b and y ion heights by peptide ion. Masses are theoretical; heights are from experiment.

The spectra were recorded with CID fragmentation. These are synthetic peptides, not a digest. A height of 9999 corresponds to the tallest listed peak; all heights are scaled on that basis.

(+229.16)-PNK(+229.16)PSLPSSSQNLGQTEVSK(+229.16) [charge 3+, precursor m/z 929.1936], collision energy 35
pico 376.276 intens. 1100 y1
pico 399.766 intens. 800 b3++
pico 441.266 intens. 400 b2
pico 463.308 intens. 2900 y2
pico 491.808 intens. 1100 b5++
pico 545.819 intens. 100 y8++
pico 548.350 intens. 2400 b6++
pico 562.376 intens. 2700 y3
pico 602.840 intens. 200 y9++
pico 640.392 intens. 1100 b8++
pico 666.870 intens. 100 y10++
pico 683.908 intens. 1100 b9++
pico 691.419 intens. 2400 y4
pico 727.424 intens. 1200 b10++
pico 753.902 intens. 100 y12++
pico 791.454 intens. 3300 b11++
pico 792.466 intens. 5698 y5
pico 797.418 intens. 200 y13++
pico 798.524 intens. 1999 b3
pico 845.944 intens. 2199 y14++
pico 848.475 intens. 7201 b12++
pico 895.577 intens. 400 b4
pico 902.486 intens. 1400 y15++
pico 905.017 intens. 9999 b13++
pico 920.525 intens. 300 y6
pico 933.528 intens. 900 b14++
pico 977.547 intens. 8197 y7
pico 982.609 intens. 700 b5
pico 994.529 intens. 500 y17++
pico 997.557 intens. 5800 b15++
pico 1048.081 intens. 1999 b16++
pico 1090.631 intens. 2099 y8
pico 1095.693 intens. 4299 b6
pico 1112.602 intens. 3701 b17++
pico 1162.137 intens. 2400 b18++
pico 1173.157 intens. 300 y18++
pico 1204.673 intens. 1800 y9
pico 1205.653 intens. 1600 b19++
pico 1230.179 intens. 200 y19++
pico 1279.777 intens. 800 b8
pico 1332.732 intens. 400 y10
pico 1366.809 intens. 300 b9
pico 1419.764 intens. 400 y11
pico 1453.842 intens. 300 b10
pico 1506.796 intens. 200 y12
pico 1581.900 intens. 400 b11
pico 1593.828 intens. 100 y13
pico 1690.881 intens. 900 y14
pico 1695.943 intens. 200 b12
pico 1866.049 intens. 100 b14
pico 1988.050 intens. 200 y17

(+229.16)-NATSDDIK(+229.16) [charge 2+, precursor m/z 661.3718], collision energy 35
pico 344.213 intens. 1300 b1
pico 376.276 intens. 1899 y1
pico 415.250 intens. 1100 b2
pico 489.360 intens. 9999 y2
pico 516.298 intens. 1000 b3
pico 603.330 intens. 800 b4
pico 604.387 intens. 5200 y3
pico 718.357 intens. 4099 b5
pico 719.414 intens. 2099 y4
pico 806.446 intens. 1100 y5
pico 833.384 intens. 8500 b6
pico 907.493 intens. 1700 y6
pico 946.468 intens. 900 b7
pico 978.531 intens. 1200 y7

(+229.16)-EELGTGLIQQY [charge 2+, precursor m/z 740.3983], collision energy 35
pico 310.140 intens. 1300 y2
pico 359.213 intens. 200 b1
pico 438.198 intens. 2400 y3
pico 488.255 intens. 600 b2
pico 551.282 intens. 1300 y4
pico 601.339 intens. 1700 b3
pico 658.361 intens. 900 b4
pico 664.366 intens. 300 y5
pico 721.388 intens. 800 y6
pico 759.409 intens. 1200 b5
pico 816.430 intens. 600 b6
pico 822.436 intens. 300 y7
pico 879.457 intens. 1300 y8
pico 929.514 intens. 4199 b7
pico 992.541 intens. 500 y9
pico 1042.598 intens. 9999 b8
pico 1121.584 intens. 200 y10
pico 1170.657 intens. 3701 b9

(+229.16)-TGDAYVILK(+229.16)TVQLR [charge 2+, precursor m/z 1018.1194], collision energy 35
pico 331.218 intens. 500 b1
pico 388.239 intens. 500 b2
pico 416.262 intens. 400 y3
pico 503.266 intens. 9999 b3
pico 515.330 intens. 600 y4
pico 543.863 intens. 400 y7++
pico 574.303 intens. 2099 b4
pico 600.406 intens. 600 y8++
pico 616.378 intens. 1600 y5
pico 649.940 intens. 500 y9++
pico 710.434 intens. 1300 b9++
pico 731.471 intens. 400 y10++
pico 737.367 intens. 4199 b5
pico 760.958 intens. 1100 b10++
pico 766.990 intens. 7299 y11++
pico 810.492 intens. 1500 b11++
pico 824.503 intens. 300 y12++
pico 836.435 intens. 4399 b6
pico 853.014 intens. 700 y13++
pico 874.522 intens. 3899 b12++
pico 931.064 intens. 2500 b13++
pico 949.519 intens. 3000 b7
pico 973.636 intens. 3701 y6
pico 1062.603 intens. 1600 b8
pico 1086.720 intens. 4199 y7
pico 1199.804 intens. 5000 y8
pico 1298.872 intens. 3200 y9
pico 1419.861 intens. 1100 b9
pico 1461.935 intens. 2099 y10
pico 1520.909 intens. 400 b10
pico 1532.973 intens. 9501 y11
pico 1619.977 intens. 400 b11
pico 1648.000 intens. 400 y12
pico 1705.021 intens. 1200 y13
pico 1748.036 intens. 700 b12
pico 1861.120 intens. 1100 b13

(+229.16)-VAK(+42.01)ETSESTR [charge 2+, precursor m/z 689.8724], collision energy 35
pico 276.167 intens. 500 y2
pico 329.239 intens. 4599 b1
pico 363.199 intens. 4499 y3
pico 400.276 intens. 3000 b2
pico 400.739 intens. 1300 b5++
pico 405.185 intens. 300 y7++
pico 444.255 intens. 300 b6++
pico 490.238 intens. 600 y8++
pico 492.241 intens. 900 y4
pico 508.777 intens. 400 b7++
pico 525.757 intens. 600 y9++
pico 552.293 intens. 400 b8++
pico 570.381 intens. 4399 b3
pico 579.273 intens. 1100 y5
pico 602.817 intens. 600 b9++
pico 680.321 intens. 3300 y6
pico 699.424 intens. 5000 b4
pico 800.472 intens. 3200 b5
pico 809.364 intens. 3200 y7
pico 887.504 intens. 1700 b6
pico 979.469 intens. 3300 y8
pico 1016.546 intens. 5400 b7
pico 1050.506 intens. 9999 y9
pico 1103.578 intens. 1500 b8
pico 1204.626 intens. 1500 b9

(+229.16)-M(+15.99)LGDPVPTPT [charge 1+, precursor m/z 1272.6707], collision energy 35
pico 377.206 intens. 200 b1
pico 415.219 intens. 300 y4
pico 490.290 intens. 300 b2
pico 547.311 intens. 300 b3
pico 611.340 intens. 600 y6
pico 662.338 intens. 9799 b4
pico 759.391 intens. 500 b5
pico 858.459 intens. 9999 b6
pico 896.472 intens. 400 y9
pico 955.512 intens. 100 b7
pico 1056.560 intens. 3899 b8
pico 1153.612 intens. 100 b9

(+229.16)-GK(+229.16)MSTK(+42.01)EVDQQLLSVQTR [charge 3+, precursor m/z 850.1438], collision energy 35
pico 276.167 intens. 200 y2
pico 388.249 intens. 300 b3++
pico 404.225 intens. 700 y3
pico 431.765 intens. 200 b4++
pico 482.289 intens. 400 b5++
pico 503.294 intens. 800 y4
pico 567.341 intens. 2500 b6++
pico 590.326 intens. 3501 y5
pico 631.863 intens. 9999 b7++
pico 643.857 intens. 200 y11++
pico 644.450 intens. 300 b2
pico 681.397 intens. 4299 b8++
pico 703.410 intens. 3999 y6
pico 708.378 intens. 200 y12++
pico 738.910 intens. 9799 b9++
pico 775.490 intens. 600 b3
pico 793.431 intens. 600 y13++
pico 802.940 intens. 2700 b10++
pico 816.494 intens. 3601 y7
pico 862.522 intens. 400 b4
pico 866.969 intens. 6401 b11++
pico 887.471 intens. 200 y15++
pico 923.511 intens. 5097 b12++
pico 944.552 intens. 2199 y8
pico 952.991 intens. 200 y16++
pico 963.570 intens. 500 b5
pico 980.053 intens. 2099 b13++
pico 1023.569 intens. 1300 b14++
pico 1072.611 intens. 4499 y9
pico 1131.620 intens. 200 y17++
pico 1133.675 intens. 400 b6
pico 1137.132 intens. 600 b16++
pico 1187.638 intens. 3798 y10
pico 1262.718 intens. 600 b7
pico 1286.706 intens. 1100 y11
pico 1361.786 intens. 400 b8
pico 1415.749 intens. 500 y12
pico 1476.813 intens. 400 b9
pico 1585.854 intens. 200 y13
pico 1604.872 intens. 100 b10

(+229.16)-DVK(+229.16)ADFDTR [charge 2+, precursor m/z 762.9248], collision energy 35
pico 276.167 intens. 6899 y2
pico 345.197 intens. 500 b1
pico 444.266 intens. 100 b2
pico 494.297 intens. 800 b5++
pico 538.262 intens. 3100 y4
pico 590.830 intens. 4699 y8++
pico 625.345 intens. 1200 b7++
pico 653.289 intens. 300 y5
pico 675.869 intens. 400 b8++
pico 724.326 intens. 1100 y6
pico 801.523 intens. 500 b3
pico 872.561 intens. 300 b4
pico 987.588 intens. 6201 b5
pico 1081.584 intens. 200 y7
pico 1134.656 intens. 200 b6
pico 1180.652 intens. 400 y8
pico 1249.683 intens. 9999 b7
pico 1350.731 intens. 300 b8

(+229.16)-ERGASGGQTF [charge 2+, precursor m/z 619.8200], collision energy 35
pico 267.134 intens. 1700 y2
pico 359.213 intens. 1400 b1
pico 365.706 intens. 700 b5++
pico 394.217 intens. 400 b6++
pico 395.193 intens. 200 y3
pico 422.727 intens. 800 b7++
pico 440.717 intens. 100 y9++
pico 486.757 intens. 9999 b8++
pico 509.235 intens. 200 y5
pico 515.314 intens. 5297 b2
pico 537.281 intens. 7499 b9++
pico 572.335 intens. 700 b3
pico 596.267 intens. 1200 y6
pico 643.372 intens. 500 b4
pico 724.326 intens. 300 y8
pico 730.405 intens. 400 b5
pico 787.426 intens. 400 b6
pico 844.447 intens. 900 b7
pico 880.427 intens. 1100 y9
pico 972.506 intens. 2900 b8
pico 1073.554 intens. 300 b9